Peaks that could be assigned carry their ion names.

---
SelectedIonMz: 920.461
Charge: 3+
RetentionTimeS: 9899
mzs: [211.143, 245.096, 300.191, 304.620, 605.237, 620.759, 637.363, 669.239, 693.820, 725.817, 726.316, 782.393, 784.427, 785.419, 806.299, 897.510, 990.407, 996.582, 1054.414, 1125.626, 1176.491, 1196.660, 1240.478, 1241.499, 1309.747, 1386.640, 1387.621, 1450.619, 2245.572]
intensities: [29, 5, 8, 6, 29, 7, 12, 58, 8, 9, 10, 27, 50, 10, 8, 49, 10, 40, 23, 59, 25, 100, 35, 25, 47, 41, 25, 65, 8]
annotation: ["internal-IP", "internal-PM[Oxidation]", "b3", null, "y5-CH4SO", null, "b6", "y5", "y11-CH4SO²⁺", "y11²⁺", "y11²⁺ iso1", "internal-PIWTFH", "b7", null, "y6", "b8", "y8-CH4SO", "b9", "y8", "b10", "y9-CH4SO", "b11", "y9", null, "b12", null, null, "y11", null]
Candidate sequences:
1. SVLLSHFLVEAIPIWTFHPM[Oxidation]C[Methylthio]EK 99%
Modifications: oxidation on M20 and methylthio (MMTS) blocking on C21
Formula: C129H195N29O32S3
Theoretical neutral mass: 2758.3685 Da
Intensity explained: 85%
Protein match: C-4 methylsterol oxidase ERG25 (ERG25, P53045)
Precursor neutral mass: 2758.361 Da

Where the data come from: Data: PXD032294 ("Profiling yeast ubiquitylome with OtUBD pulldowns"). The sample derives from Saccharomyces cerevisiae. The study tests an affinity resin built from a high-affinity ubiquitin-binding domain (OtUBD) for enriching ubiquitylated proteins from budding yeast lysates. One experiment compares OtUBD resin with a control resin under native and denaturing lysis. A second compares OtUBD-enriched ubiquitylomes of wild-type yeast with E3 ligase deletion strains (bre1Δ, pib1Δ) by label-free quantitation. Sample details: material: whole cell lysate, affinity pulldown eluate; medium: YPD; time: mid-exponential phase. The digesting enzyme was trypsin. Recorded on Q Exactive.